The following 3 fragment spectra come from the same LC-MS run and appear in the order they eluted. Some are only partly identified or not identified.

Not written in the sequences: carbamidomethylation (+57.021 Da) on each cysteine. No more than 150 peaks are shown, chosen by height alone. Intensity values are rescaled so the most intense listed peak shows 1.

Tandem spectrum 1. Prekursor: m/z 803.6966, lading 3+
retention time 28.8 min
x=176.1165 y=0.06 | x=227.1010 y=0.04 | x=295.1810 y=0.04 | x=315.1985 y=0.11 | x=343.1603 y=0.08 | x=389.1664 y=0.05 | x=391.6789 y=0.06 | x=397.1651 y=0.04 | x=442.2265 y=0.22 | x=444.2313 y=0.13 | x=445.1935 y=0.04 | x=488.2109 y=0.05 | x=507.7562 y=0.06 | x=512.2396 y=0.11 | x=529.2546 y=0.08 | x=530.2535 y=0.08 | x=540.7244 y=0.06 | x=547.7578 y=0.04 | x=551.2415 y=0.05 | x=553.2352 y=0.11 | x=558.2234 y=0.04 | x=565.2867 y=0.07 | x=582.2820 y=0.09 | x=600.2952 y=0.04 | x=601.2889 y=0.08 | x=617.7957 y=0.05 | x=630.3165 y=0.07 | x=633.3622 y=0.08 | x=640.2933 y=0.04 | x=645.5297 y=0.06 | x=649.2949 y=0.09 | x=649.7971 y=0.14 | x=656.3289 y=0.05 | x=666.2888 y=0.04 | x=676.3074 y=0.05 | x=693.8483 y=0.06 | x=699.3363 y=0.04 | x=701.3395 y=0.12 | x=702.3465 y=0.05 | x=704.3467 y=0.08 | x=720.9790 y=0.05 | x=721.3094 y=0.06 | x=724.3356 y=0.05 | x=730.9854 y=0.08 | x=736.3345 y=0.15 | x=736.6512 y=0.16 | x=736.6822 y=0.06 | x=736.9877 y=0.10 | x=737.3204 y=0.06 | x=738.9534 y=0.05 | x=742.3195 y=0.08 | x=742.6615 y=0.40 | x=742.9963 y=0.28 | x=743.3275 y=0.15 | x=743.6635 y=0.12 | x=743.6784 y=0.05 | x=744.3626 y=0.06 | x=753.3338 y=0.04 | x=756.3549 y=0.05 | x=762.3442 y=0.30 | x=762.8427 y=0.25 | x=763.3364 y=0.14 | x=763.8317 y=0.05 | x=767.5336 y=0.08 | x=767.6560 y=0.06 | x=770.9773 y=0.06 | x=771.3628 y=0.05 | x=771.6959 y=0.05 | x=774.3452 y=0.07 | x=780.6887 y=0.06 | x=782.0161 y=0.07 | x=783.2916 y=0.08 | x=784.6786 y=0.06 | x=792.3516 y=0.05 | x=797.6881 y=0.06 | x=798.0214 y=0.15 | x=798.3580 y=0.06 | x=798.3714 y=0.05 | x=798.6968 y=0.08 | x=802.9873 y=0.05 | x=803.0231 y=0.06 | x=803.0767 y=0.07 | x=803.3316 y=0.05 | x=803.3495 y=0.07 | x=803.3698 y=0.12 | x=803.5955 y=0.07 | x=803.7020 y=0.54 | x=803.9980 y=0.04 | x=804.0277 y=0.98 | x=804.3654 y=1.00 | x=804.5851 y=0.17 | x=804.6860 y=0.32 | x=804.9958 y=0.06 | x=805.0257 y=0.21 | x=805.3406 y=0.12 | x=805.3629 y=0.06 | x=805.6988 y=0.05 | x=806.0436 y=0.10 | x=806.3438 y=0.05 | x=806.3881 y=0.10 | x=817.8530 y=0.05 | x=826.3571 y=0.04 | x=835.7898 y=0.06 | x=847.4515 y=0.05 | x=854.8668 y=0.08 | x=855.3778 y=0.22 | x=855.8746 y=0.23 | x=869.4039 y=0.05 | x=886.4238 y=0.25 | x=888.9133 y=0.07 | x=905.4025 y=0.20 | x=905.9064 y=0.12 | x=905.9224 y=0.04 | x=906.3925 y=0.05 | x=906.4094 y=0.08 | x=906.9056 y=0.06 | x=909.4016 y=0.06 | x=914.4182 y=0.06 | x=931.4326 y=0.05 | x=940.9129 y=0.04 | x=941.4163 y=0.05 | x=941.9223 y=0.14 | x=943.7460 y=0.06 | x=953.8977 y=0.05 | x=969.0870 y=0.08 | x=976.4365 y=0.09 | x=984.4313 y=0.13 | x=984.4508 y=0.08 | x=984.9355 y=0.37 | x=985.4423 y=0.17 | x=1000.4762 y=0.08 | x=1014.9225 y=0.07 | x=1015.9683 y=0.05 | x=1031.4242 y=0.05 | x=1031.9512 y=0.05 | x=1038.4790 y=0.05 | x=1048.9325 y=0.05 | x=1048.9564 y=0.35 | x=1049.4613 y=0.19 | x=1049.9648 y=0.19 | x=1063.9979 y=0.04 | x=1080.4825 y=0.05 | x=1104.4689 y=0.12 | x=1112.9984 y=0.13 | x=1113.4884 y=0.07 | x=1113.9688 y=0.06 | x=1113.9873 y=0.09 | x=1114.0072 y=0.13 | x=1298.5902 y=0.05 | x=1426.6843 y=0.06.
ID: ALQESATGQPEPTSS[Phospho]PDNKPFK - tentative or ALQESATGQPEPTS[Phospho]SPDNKPFK - speculative or ALQESATGQPEPT[Phospho]SSPDNKPFK - speculative
Species: Homo sapiens
Precursor neutral mass: 2408.068 Da
Explained peaks (first sequence): 633.3622 [y5], 649.2949 [y11^2], 762.3442 [y13^2], 826.3571 [y14^2], 854.8668 [y15^2], 905.4025 [y16^2], 940.9129 [y17^2], 984.4313 [y18^2], 1048.9564 [y19^2], 1112.9984 [y20^2], 442.2265 [b4], 529.2546 [b5], 600.2952 [b6], 701.3395 [b7], 886.4238 [b9], 640.2933 [y11-18^2], 753.3338 [y13-18^2], 817.8530 [y14-17^2], 1063.9979 [y20-98^2], 1104.4689 [y20-17^2], 295.1810 [b3-18], 512.2396 [b5-17], 582.2820 [b6-18], 869.4039 [b9-17], 797.6881 [p-18^3], 798.0214 [p-17^3], 803.7020 [p^3], 389.1664 [ESAT internal], 649.7971 [y11^2 13C], 702.3465 [b7 13C], 762.8427 [y13^2 13C], 798.3580 [p-17^3 13C], 798.6968 [p-17^3 13C2], 905.9064 [y16^2 13C], 906.4094 [y16^2 13C2], 906.9056 [y16^2 13C3], 941.4163 [y17^2 13C], 1049.4613 [y19^2 13C], 1049.9648 [y19^2 13C2]

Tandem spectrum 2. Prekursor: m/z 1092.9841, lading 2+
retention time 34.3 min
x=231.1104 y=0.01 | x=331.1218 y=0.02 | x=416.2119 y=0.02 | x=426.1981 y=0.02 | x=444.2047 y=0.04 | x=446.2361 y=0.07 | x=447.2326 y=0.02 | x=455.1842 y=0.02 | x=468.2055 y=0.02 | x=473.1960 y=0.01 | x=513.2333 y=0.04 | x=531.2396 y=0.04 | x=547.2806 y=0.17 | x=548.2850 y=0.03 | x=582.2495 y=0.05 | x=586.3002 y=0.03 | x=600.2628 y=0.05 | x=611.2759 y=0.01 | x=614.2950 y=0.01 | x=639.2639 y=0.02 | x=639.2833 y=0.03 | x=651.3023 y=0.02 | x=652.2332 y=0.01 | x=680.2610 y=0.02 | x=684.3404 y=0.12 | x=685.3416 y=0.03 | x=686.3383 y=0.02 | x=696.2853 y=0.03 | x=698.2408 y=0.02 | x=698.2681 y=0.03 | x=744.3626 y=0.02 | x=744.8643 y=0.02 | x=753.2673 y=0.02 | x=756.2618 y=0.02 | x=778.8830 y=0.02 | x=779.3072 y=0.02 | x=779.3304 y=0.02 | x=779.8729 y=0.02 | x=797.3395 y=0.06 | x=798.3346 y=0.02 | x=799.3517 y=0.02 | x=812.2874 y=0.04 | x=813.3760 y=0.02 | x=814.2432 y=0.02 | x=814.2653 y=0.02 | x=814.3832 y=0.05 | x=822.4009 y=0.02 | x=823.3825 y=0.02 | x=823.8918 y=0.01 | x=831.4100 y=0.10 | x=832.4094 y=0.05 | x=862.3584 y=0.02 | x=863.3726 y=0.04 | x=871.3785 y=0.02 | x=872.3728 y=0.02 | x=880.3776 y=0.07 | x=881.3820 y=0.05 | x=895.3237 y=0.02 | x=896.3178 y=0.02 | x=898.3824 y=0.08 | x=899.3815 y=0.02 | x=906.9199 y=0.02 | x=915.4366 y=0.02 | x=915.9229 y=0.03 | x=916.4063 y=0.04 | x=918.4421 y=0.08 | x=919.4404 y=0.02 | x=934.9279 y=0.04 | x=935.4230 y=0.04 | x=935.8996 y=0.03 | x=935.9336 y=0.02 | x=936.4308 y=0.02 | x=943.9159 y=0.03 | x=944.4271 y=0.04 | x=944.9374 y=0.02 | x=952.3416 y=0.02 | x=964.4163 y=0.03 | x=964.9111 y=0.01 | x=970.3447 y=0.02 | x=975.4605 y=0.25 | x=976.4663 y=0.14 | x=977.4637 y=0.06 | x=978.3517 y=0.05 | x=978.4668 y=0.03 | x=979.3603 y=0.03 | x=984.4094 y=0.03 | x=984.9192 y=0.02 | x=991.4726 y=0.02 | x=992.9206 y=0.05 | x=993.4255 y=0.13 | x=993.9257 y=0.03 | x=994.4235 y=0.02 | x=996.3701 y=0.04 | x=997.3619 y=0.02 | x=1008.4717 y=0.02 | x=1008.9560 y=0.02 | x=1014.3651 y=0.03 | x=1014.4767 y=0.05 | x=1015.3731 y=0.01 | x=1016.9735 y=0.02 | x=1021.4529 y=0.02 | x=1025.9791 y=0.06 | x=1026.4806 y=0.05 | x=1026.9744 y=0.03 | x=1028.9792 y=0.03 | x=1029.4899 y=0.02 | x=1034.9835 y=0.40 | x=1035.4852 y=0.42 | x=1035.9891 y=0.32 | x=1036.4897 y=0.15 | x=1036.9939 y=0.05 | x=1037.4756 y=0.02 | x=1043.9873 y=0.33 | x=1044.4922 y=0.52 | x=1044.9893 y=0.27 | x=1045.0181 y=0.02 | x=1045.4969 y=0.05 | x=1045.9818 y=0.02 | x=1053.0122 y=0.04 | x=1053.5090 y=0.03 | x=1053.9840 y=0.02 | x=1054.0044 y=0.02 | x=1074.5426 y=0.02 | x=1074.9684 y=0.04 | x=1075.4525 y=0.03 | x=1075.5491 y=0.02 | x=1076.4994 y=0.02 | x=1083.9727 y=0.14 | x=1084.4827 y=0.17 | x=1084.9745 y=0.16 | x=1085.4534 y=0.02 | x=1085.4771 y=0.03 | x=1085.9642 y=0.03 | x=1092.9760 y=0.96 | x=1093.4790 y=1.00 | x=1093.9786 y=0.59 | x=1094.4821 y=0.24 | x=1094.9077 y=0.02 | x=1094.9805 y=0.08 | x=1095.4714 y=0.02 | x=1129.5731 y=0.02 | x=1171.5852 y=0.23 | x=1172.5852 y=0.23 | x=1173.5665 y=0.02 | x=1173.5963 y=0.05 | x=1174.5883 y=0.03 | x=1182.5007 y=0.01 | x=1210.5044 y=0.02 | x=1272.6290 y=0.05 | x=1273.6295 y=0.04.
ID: SLGGESS[Phospho]GGTTPVGSFHTEAAR - good
Formula: C87H138N27O37P
Theoretical neutral mass: 2183.9485 Da
Matched intensity: 64%
Backbone bonds with an ion: 16 of 21
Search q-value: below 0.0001
Species: Homo sapiens
Precursor neutral mass: 2183.954 Da
Explained peaks: 446.2361 [y4], 547.2806 [y5], 684.3404 [y6], 831.4100 [y7], 918.4421 [y8], 975.4605 [y9], 1074.5426 [y10], 1171.5852 [y11], 586.3002 [y11^2], 1272.6290 [y12], 744.3626 [y15^2], 871.3785 [y17^2], 935.8996 [y18^2], 964.4163 [y19^2], 992.9206 [y20^2], 444.2047 [b5], 531.2396 [b6], 698.2408 [b7], 812.2874 [b9], 1014.3651 [b11], 1210.5044 [b13], 814.3832 [y7-17], 778.8830 [y16-98^2], 822.4009 [y17-98^2], 984.4094 [y20-17^2], 426.1981 [b5-18], 513.2333 [b6-18], 600.2628 [b7-98], 895.3237 [b10-18], 916.4063 [b11-98], 996.3701 [b11-18], 416.2119 [a5], 1182.5007 [a13], 1043.9873 [p-98^2], 1083.9727 [p-18^2], 1092.9760 [p^2], 331.1218 [GGES internal], 548.2850 [y5 13C], 685.3416 [y6 13C], 744.8643 [y15^2 13C], 832.4094 [y7 13C], 919.4404 [y8 13C], 964.9111 [y19^2 13C], 976.4663 [y9 13C], 977.4637 [y9 13C2], 978.4668 [y9 13C3], 984.9192 [y20-17^2 13C], 1015.3731 [b11 13C], 1044.4922 [p-98^2 13C], 1044.9893 [p-98^2 13C2], 1045.4969 [p-98^2 13C3], 1075.5491 [y10 13C], 1084.4827 [p-18^2 13C], 1093.4790 [p^2 13C], 1093.9786 [p^2 13C2], 1094.4821 [p^2 13C3], 1172.5852 [y11 13C], 1173.5963 [y11 13C2], 1273.6295 [y12 13C]

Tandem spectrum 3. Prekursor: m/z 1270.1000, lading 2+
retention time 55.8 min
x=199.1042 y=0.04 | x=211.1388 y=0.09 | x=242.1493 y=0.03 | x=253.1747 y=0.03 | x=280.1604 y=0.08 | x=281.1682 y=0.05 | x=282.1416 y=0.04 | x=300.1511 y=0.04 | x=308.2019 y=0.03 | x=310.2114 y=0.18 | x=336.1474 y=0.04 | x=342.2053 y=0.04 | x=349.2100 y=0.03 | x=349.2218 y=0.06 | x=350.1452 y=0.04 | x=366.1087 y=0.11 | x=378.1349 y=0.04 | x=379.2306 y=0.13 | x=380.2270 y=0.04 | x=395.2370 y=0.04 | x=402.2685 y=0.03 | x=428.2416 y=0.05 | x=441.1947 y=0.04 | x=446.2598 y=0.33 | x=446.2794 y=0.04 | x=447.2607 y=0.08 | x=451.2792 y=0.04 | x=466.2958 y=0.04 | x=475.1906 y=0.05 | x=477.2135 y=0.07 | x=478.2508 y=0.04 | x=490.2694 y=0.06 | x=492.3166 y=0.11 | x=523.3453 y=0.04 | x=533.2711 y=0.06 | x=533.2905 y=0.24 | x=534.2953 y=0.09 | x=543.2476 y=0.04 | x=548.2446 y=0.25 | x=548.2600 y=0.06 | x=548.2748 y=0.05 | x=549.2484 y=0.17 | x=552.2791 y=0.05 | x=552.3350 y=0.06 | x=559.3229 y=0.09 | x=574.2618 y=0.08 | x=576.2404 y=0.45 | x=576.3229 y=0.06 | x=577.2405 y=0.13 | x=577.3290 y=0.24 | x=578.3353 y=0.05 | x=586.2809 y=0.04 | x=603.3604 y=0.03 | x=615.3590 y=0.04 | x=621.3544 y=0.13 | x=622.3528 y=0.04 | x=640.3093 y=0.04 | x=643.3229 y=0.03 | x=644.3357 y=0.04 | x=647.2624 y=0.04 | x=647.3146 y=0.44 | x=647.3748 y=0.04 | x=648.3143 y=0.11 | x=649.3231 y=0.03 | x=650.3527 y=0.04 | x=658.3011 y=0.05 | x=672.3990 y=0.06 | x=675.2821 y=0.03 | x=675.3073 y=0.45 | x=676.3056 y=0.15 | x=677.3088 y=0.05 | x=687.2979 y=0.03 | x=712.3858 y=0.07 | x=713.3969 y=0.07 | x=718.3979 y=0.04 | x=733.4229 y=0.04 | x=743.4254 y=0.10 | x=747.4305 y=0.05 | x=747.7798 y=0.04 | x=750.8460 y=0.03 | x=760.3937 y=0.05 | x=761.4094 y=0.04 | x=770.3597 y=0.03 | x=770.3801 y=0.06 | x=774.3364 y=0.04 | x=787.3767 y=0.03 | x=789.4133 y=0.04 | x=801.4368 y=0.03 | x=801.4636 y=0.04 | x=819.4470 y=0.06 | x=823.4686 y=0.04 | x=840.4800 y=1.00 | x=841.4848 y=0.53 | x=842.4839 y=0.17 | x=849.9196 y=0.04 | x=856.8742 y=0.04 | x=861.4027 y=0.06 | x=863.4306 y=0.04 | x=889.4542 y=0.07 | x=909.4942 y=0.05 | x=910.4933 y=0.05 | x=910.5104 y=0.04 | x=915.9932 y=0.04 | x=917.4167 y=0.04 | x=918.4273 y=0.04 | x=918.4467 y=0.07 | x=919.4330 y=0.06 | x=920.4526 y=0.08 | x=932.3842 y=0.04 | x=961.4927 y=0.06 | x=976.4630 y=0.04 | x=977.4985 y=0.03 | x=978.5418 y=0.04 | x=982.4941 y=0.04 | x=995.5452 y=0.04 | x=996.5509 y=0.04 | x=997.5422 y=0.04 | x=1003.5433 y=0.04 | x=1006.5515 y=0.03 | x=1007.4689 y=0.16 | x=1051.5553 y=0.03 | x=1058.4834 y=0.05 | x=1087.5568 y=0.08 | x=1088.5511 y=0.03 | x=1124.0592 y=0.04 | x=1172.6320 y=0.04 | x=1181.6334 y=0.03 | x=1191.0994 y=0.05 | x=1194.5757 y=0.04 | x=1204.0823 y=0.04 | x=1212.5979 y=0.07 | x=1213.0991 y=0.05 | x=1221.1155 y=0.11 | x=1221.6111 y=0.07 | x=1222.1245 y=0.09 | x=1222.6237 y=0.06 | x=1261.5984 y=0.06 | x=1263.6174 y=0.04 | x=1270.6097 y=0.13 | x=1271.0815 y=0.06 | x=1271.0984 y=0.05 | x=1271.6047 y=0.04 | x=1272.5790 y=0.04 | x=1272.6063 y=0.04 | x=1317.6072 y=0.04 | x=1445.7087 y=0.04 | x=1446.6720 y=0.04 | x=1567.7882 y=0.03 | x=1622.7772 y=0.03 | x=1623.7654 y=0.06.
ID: T[Phospho]PSPLVLEGTIEQSS[Phospho]PPLSPTTK - fair or TPS[Phospho]PLVLEGTIEQSS[Phospho]PPLSPTTK - speculative
Species: Homo sapiens
Precursor neutral mass: 2538.185 Da
Explained peaks (first sequence): 349.2100 [y3], 446.2598 [y4], 533.2905 [y5], 743.4254 [y7], 840.4800 [y8], 1007.4689 [y9], 1622.7772 [y15], 982.4941 [y18^2], 1087.5568 [y20^2], 366.1087 [b3], 576.2404 [b5], 675.3073 [b6], 428.2416 [y4-18], 909.4942 [y9-98], 1446.6720 [y13-18], 577.3290 [b6-98], 770.3801 [b7-18], 819.4470 [b8-98], 548.2446 [a5], 647.3146 [a6], 1221.1155 [p-98^2], 1261.5984 [p-17^2], 282.1416 [PSP internal], 310.2114 [PLV internal], 475.1906 [S[Phospho]PPL internal], 552.3350 [PLVLE internal], 447.2607 [y4 13C], 534.2953 [y5 13C], 549.2484 [a5 13C], 577.2405 [b5 13C], 578.3353 [b6-98 13C], 648.3143 [a6 13C], 649.3231 [a6 13C2], 676.3056 [b6 13C], 677.3088 [b6 13C2], 841.4848 [y8 13C], 842.4839 [y8 13C2], 910.4933 [y9-98 13C], 1221.6111 [p-98^2 13C]

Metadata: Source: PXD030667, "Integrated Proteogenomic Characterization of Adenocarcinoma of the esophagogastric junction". The sample under study is from Homo sapiens. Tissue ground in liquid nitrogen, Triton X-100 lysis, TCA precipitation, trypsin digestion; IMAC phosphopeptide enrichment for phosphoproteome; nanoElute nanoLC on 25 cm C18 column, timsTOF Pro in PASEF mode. The digesting enzyme was trypsin.